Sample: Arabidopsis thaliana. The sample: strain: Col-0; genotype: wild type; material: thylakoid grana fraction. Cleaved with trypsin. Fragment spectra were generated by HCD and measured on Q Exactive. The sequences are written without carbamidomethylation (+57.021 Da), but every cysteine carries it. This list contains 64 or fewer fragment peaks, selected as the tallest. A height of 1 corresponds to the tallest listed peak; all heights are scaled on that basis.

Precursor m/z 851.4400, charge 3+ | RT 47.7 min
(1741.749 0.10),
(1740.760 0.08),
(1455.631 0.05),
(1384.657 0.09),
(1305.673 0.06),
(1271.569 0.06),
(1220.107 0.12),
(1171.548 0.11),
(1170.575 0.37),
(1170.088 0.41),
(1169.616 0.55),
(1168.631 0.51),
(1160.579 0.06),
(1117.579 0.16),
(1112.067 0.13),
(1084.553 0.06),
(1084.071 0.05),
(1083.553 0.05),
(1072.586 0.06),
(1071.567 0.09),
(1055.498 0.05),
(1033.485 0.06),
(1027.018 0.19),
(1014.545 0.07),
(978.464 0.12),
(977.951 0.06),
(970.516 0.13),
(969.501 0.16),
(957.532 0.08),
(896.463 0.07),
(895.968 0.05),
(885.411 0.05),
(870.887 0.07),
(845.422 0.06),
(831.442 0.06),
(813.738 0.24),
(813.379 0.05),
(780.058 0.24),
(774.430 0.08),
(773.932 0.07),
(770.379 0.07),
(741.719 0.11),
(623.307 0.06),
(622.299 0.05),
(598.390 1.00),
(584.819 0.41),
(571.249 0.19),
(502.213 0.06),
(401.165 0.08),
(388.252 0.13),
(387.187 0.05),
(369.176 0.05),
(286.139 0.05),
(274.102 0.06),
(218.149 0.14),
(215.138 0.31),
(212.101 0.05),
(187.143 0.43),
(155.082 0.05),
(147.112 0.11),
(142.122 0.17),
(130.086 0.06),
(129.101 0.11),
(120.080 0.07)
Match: ITN[Deamidated]GLDFEDKLHPGGPFDPLGLAK - 99%
Mods: deamidation on N3
Formula: C117H178N28O36
Monoisotopic mass: 2551.2959 Da
Error: +0.9 ppm
Cleavages seen: 18 of 23
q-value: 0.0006
Order taken from the database: K10-L11, P16-D18, P19-L20, G21-L22
Peaks accounted for: 120.080 -> immonium F, 129.101 -> y(1)-18, 130.086 -> y(1)-17, 147.112 -> y(1), 155.082 -> internal PG, 187.143 -> a(2), 212.101 -> internal PGG, 215.138 -> b(2), 218.149 -> y(2), 274.102 -> internal TN[Deamidated]G, 286.139 -> internal N[Deamidated]GL, 369.176 -> b(4)-18, 387.187 -> b(4), 388.252 -> y(4), 401.165 -> internal N[Deamidated]GLD, 571.249 -> internal PGGPFD, 584.819 -> y(12)^2, 598.390 -> y(6), 773.932 -> y(15)^2, 774.430 -> y(15)^2 13C, 780.058 -> y(22)^3, 813.738 -> y(23)^3, 831.442 -> y(16)^2, 845.422 -> parent-18^3, 895.968 -> y(17)^2, 896.463 -> y(17)^2 13C, 957.532 -> y(9), 969.501 -> y(18)^2, 977.951 -> b(18)^2, 1014.545 -> y(10), 1027.018 -> y(19)^2, 1071.567 -> y(11), 1083.553 -> y(20)^2, 1112.067 -> y(21)^2, 1160.579 -> y(22)-18^2, 1168.631 -> y(12), 1220.107 -> y(23)^2, 1305.673 -> y(13), 1384.657 -> b(12)